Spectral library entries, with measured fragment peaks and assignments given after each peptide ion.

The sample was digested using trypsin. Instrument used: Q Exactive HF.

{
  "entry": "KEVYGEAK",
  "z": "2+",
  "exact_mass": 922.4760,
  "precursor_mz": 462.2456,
  "MZ": [129.102, 129.113, 130.050, 130.087, 136.063, 136.076, 147.076, 147.113, 149.045, 154.049, 156.077, 158.094, 167.055, 175.119, 187.071, 200.139, 201.085, 201.123, 213.123, 218.150, 221.092, 223.063, 225.042, 225.100, 230.073, 235.144, 240.134, 241.117, 258.145, 270.145, 299.891, 302.004, 341.020, 342.996, 347.193, 350.135, 359.028, 404.213, 421.171, 429.090, 567.277, 666.349, 692.039, 795.385],
  "RelativeIntensity": [0.844, 0.046, 0.054, 0.206, 0.053, 0.156, 0.064, 0.180, 0.070, 0.036, 0.046, 0.051, 0.146, 0.139, 0.075, 0.047, 0.052, 0.044, 0.040, 0.224, 0.033, 0.046, 0.073, 0.035, 0.033, 0.045, 0.057, 0.047, 0.076, 0.036, 0.039, 0.033, 0.088, 0.050, 0.047, 0.079, 1.000, 0.130, 0.056, 0.109, 0.201, 0.173, 0.041, 0.087],
  "annotation": ["y1-18", "", "", "y1-17", "", "immonium Y", "", "y1", "", "", "", "", "", "", "", "y2-18", "", "y2-17", "", "y2", "", "", "", "", "", "", "b2-18", "b2-17", "b2", "", "", "", "", "", "y3", "internal YGE", "", "y4", "internal YGEA", "", "y5", "y6", "", "y7"]
}
How sure: near certain

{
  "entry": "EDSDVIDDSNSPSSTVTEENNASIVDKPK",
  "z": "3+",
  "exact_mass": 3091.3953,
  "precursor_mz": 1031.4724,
  "MZ": [120.081, 126.055, 129.102, 136.076, 138.055, 147.113, 155.082, 168.066, 181.061, 185.092, 187.108, 199.071, 201.124, 202.082, 203.066, 204.087, 217.082, 226.119, 226.156, 227.066, 229.119, 231.062, 244.132, 244.166, 245.077, 254.113, 256.130, 283.140, 296.088, 299.125, 300.083, 302.135, 314.099, 318.094, 344.146, 355.163, 365.107, 372.262, 383.119, 411.114, 417.163, 429.126, 447.137, 487.288, 500.198, 518.210, 519.168, 528.193, 546.206, 586.358, 699.441, 786.472, 844.934, 857.508, 958.475, 971.545, 1085.587, 1086.574, 1214.627, 1343.677, 1427.677, 1444.727, 1543.794, 1916.930],
  "RelativeIntensity": [0.395, 0.175, 0.586, 0.218, 0.461, 0.133, 0.158, 0.157, 0.122, 0.178, 0.246, 0.177, 0.162, 0.188, 0.240, 0.392, 0.139, 0.127, 0.248, 0.356, 0.198, 0.154, 0.131, 0.747, 0.326, 0.143, 0.125, 0.169, 0.142, 0.150, 0.165, 0.219, 0.327, 0.338, 0.171, 0.168, 0.305, 0.541, 0.237, 0.484, 0.208, 1.000, 0.744, 0.368, 0.360, 0.359, 0.210, 0.301, 0.424, 0.453, 0.170, 0.332, 0.193, 0.158, 0.207, 0.186, 0.204, 0.182, 0.163, 0.224, 0.134, 0.478, 0.125, 0.158],
  "annotation": ["", "", "y1-18", "", "", "y1", "", "", "", "internal SP", "", "", "internal TV", "internal SN", "internal DS", "", "a2", "", "y2-18", "b2-18", "internal ID", "internal DD", "", "y2", "b2", "", "", "", "", "", "internal DSD-18", "internal SDV", "b3-18", "internal DSD", "internal IDD", "", "", "y3", "", "", "internal DSDV", "b4-18", "b4", "y4", "", "a5", "", "b5-18", "b5", "y5", "y6", "y7", "", "y8", "y18^2", "y9", "y10", "", "y11", "y12", "", "y13", "y14", ""]
}
How sure: near certain